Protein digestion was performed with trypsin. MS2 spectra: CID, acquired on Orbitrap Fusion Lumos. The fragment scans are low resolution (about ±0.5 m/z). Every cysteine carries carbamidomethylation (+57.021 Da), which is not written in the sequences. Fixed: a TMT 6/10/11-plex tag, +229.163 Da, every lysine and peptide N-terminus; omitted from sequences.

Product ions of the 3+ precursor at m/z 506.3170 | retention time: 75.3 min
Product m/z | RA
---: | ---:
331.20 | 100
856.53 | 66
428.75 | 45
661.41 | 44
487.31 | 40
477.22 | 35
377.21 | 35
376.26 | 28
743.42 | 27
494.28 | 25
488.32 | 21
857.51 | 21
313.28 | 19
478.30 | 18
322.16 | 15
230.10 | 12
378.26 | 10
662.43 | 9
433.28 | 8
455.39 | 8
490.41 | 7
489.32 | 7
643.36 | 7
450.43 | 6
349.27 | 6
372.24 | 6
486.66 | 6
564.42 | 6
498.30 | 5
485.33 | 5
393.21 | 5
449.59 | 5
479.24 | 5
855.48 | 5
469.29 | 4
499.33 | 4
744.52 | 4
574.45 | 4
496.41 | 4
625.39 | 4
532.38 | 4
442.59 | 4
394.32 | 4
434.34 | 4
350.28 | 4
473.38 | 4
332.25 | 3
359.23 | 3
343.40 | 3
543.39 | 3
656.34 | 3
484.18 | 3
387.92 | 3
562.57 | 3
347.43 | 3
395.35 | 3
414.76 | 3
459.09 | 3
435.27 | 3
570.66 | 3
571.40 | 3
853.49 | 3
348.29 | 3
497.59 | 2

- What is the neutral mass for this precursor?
  Take the m/z, subtract 1.00728, multiply what remains by 3, and you get 1515.929 Da.

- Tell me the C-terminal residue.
  K = lysine.

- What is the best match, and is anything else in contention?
  LTDLAIPSTK (0.99)

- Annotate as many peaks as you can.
  y4++: 331.20
y1-NH3: 359.23
b5++: 372.24
y1: 376.26
b6++: 428.75
y2: 477.22
y3: 564.42
y4-H2O: 643.36
y4: 661.41
y4 iso1: 662.43
b5: 743.42
b5 iso1: 744.52
b6: 856.53
b6 iso1: 857.51